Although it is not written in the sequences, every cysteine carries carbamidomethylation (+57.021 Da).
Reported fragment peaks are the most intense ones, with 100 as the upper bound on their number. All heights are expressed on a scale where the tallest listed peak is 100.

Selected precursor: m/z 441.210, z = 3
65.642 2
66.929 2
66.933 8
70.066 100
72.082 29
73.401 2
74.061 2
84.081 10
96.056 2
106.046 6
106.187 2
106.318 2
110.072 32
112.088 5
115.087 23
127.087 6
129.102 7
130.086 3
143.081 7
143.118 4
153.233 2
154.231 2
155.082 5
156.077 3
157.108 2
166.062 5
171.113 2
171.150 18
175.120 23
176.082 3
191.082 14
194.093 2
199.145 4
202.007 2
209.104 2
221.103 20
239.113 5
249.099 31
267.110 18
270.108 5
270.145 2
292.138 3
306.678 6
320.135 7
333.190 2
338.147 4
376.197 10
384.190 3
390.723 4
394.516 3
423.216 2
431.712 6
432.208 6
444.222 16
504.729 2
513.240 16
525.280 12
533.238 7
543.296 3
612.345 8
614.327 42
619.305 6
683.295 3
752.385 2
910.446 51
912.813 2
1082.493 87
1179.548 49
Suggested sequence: AAPGDGGAHRPCR (confidence 0.99)
Mods: only the fixed ones | Molecular formula: C52H84N22O17S | Calculated mass: 1320.6106 Da | Cleavages seen: 6 of 12 | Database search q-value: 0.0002 | From protein: Tyrocidine synthase 3 (tycC7, A0ABY3ZDT2) | Organism: Streptomyces rimosus
Identified fragments: 70.07 = imm P; 110.07 = imm H; 112.09 = imm R-NH3; 115.09 = a2; 127.09 = internal PG-CO; 143.08 = b2; 155.08 = internal PG; 157.11 = y1-H2O; 175.12 = y1; 209.10 = internal AH; 270.11 = internal PGD; 432.21 = y3; 504.73 = y9-NH3 2+; 513.24 = y9 2+; 533.24 = y10-NH3 2+; 910.45 = y8; 1082.49 = y10; 1179.55 = y11

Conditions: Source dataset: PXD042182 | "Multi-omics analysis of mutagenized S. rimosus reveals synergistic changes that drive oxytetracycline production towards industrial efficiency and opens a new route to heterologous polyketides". Sample organism: Streptomyces rimosus subsp. rimosus. Glass-bead lysis in ammonium bicarbonate, trifluoroethanol, DTT/iodoacetamide, trypsin digestion, SepPak cleanup; nanoLC C18 67 min gradient on Q Exactive Plus, data-dependent top 10 HCD; MaxQuant label-free quantification. Sample details: material: cells. Protease used: trypsin. Where isotope peaks gave a fragment's charge, it was converted to its singly charged m/z.